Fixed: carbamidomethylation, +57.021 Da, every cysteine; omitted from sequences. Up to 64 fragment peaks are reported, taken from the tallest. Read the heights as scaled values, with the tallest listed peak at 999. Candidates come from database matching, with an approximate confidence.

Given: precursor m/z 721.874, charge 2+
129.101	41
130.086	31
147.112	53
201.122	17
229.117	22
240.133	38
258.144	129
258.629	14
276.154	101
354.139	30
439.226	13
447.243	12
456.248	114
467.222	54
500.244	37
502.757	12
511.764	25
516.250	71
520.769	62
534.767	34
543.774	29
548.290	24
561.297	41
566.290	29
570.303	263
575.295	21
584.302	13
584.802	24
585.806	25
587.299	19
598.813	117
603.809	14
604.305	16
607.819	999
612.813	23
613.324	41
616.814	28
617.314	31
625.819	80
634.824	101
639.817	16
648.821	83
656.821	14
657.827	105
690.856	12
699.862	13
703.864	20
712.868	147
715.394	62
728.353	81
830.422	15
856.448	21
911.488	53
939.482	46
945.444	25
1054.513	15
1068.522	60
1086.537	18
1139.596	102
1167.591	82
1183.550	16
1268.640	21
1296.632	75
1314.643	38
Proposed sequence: LDLRDDKDT[-18.0106]IEK
Reliability: 0.45
Not ruled out: LDLRDDKD[-18.0106]TIEK (confidence 0.45)
Neutral mass: 1441.733 Da
Assigned peaks (first sequence): y10(2+) at 607.819; prec-H2O(2+) at 712.868; y2-H2O at 258.144; y10-H2O(2+) at 598.813; a10 at 1139.596; y2 at 276.154; b11(2+) at 648.821; b10 at 1167.591; b6 at 728.353; b11 at 1296.632; y6 at 715.394; y1 at 147.112; y1-H2O at 129.101; b5 at 613.324; internal DLRD at 500.244; y1-NH3 at 130.086; y8 at 945.444; b2 at 229.117; a11 at 1268.640; b10-H2O(2+) at 575.295; b7 at 856.448; y5 at 587.299; a2 at 201.122; b11-H2O(2+) at 639.817; b9 at 1054.513; y7 at 830.422; y11-NH3(2+) at 656.821; b10(2+) at 584.302

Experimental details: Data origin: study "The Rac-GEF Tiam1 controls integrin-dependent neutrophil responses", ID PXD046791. Organism(s): Mus musculus. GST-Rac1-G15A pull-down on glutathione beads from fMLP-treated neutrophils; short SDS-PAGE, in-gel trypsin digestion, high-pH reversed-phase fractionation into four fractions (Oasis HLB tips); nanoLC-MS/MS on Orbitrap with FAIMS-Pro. Recorded for this sample: material: neutrophils; treatment: fMLP; bait GST-Rac1-G15A; extract: GST-Rac1-G15A pull-down, high-pH reversed-phase fractions. Proteolysis was carried out with trypsin. Fragmentation: HCD; instrument: Orbitrap Fusion Lumos.